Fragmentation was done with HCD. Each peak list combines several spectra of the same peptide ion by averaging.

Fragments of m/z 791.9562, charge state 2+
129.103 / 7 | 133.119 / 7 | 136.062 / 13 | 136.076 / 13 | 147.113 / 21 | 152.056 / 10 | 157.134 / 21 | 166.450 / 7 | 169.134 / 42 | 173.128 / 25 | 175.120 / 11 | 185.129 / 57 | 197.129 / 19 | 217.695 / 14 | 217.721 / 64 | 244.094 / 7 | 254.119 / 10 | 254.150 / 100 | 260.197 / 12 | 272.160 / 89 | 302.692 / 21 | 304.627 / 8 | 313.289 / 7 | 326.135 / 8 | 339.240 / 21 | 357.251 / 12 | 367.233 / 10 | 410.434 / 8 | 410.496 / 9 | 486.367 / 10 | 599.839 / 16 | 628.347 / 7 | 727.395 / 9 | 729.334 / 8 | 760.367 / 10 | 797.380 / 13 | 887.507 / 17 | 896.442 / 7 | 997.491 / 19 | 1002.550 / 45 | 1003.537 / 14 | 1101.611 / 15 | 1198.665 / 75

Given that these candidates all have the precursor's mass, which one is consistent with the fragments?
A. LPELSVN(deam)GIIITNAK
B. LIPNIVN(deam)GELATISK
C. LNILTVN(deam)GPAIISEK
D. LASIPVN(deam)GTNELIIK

Selected: D, LASIPVN(deam)GTNELIIK.

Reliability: 98%
Fragment ions: 129.103 -> y1-H2O, 147.113 -> y1, 157.134 -> a2, 169.134 -> int. PV-CO, 185.129 -> b2, 197.129 -> int. PV, 244.094 -> int. NE, 254.150 -> b3-H2O, 260.197 -> y2, 272.160 -> b3, 367.233 -> b4-H2O, 486.367 -> y4, 599.839 -> y11 2+, 887.507 -> y8, 1002.550 -> y9, 1003.537 -> y9 iso1, 1101.611 -> y10, 1198.665 -> y11